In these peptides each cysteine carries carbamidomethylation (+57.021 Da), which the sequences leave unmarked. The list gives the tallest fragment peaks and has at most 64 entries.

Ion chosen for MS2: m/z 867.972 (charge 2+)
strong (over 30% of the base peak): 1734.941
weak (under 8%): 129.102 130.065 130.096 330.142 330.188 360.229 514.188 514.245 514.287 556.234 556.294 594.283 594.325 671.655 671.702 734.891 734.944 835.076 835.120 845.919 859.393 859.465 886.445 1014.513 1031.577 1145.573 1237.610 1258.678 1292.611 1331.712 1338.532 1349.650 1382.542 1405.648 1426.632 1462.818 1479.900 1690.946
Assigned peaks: 1031.577 is y10, 1258.678 is y12, 1331.712 is b12, 129.102 is y1-H2O, 886.445 is b8-NH3, 859.465 is p-NH3^2+, 1734.941 is p
Ranking: {"KQGYLNQATDLVGTVK": "60%", "none of these": "40%"}

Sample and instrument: Sample details: organism: Schwanniomyces etchellsii; strain: CECT 11406; material: yeast cells. Cleaved with trypsin. The mass spectrometer used for acquisition was TripleTOF 6600+.